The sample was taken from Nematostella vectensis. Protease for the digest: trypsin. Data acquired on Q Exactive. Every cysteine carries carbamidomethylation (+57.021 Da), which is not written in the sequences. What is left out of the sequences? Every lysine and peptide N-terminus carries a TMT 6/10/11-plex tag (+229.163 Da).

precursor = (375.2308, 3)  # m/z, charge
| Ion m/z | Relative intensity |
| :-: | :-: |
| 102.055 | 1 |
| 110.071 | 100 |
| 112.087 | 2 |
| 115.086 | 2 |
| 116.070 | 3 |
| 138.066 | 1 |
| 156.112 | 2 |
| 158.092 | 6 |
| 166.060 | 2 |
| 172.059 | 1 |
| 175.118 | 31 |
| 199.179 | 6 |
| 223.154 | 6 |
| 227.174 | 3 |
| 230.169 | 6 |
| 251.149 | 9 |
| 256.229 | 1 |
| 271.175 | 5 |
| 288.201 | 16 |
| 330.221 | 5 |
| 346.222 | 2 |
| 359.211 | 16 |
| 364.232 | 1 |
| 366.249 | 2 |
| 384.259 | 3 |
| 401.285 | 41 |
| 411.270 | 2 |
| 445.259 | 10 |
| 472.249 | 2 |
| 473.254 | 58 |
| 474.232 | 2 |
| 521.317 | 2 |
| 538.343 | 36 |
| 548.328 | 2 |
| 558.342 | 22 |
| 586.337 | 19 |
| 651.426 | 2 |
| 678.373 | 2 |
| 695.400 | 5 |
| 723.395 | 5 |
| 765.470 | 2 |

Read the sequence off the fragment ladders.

The precursor ion (m/z 375.2308, charge 3+) has a neutral mass of 1122.671 Da.

y series read C-terminus first; origin at water plus a proton (19.018):
y1 175.118: +156.100 = R
y2 288.201: +113.083 = L/I
y3 401.285: +113.084 = L/I
y4 538.343: +137.058 = H
y5 651.426: +113.083 = L/I
y6 765.470: +114.044 = N
What remains between the final y ion and the whole peptide (MH+)? 358.21 = E with the terminal +229.16

b series | from N-terminus | start H+ (1.007):
b1 359.211: +358.204 = E with the terminal +229.16
b2 473.254: +114.043 = N
b3 586.337: +113.083 = L/I
b4 723.395: +137.058 = H
The last b ion falls 382.27 short of MH+ minus water, which corresponds to a gap, left open

For the matched peptide, ENIHLLR, the calculated mass is 1122.671 Da. Telling L from I takes more than these masses.

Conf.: 99%
Peaks accounted for: 175.12 [y1]; 288.20 [y2]; 401.29 [y3]; 538.34 [y4]; 651.43 [y5]; 765.47 [y6]; 359.21 [b1]; 473.25 [b2]; 586.34 [b3]; 723.40 [b4]; 158.09 [y1-NH3]; 271.18 [y2-NH3]; 384.26 [y3-NH3]; 521.32 [y4-NH3]; 445.26 [a2]; 558.34 [a3]; 695.40 [a4]; 199.18 [internal-LL-CO]; 223.15 [internal-IH-CO]; 227.17 [internal-LL]; 251.15 [internal-IH]; 364.23 [internal-IHL]; 102.06 [imm(E)]; 110.07 [imm(H)]; 112.09 [imm(R-NH3)]; 230.17 [whole tag]